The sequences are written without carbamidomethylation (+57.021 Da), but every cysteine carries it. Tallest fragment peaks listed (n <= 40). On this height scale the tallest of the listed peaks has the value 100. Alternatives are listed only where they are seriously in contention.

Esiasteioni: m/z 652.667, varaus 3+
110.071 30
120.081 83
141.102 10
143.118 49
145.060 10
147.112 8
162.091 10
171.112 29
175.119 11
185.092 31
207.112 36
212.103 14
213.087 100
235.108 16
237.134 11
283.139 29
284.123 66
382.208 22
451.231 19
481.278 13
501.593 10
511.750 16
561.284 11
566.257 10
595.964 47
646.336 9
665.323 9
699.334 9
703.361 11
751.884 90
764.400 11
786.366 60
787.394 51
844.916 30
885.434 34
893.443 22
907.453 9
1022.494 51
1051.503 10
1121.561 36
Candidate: VAPDAPNAVVHVSCGHVAR, very high
Mods: only the fixed ones
Theoretical neutral mass: 1954.9796 Da
Share of listed intensity explained: 75%
Bonds covered: 11 of 18
Fragment ions:
H immonium 110.071
a2 143.118
b2 171.112
y1 175.119
PD-CO internal 185.092
PN internal 212.103
PD internal 213.087
VH internal 237.134
APN internal 283.139
APD internal 284.123
PNAV internal 382.208
PNAVV internal 481.278
y9^2+ 511.750
y10^2+ 561.284
PDAPNA internal 566.257
y17^3+ 595.964
y12^2+ 646.336
b7 665.323
y6 699.334
y13^2+ 703.361
y14^2+ 751.884
y7 786.366
y16^2+ 844.916
y8 885.434
y17^2+ 893.443
y9 1022.494
y10 1121.561

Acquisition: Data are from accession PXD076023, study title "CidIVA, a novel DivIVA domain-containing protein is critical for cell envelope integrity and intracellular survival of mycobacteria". Sample conditions: organism: Mycobacterium smegmatis; material: cell lysate immunoprecipitate; treatment: anti-FLAG pull-down; time: 12 h growth. Protease used: trypsin. Instrument and fragmentation method: orbitrap, HCD.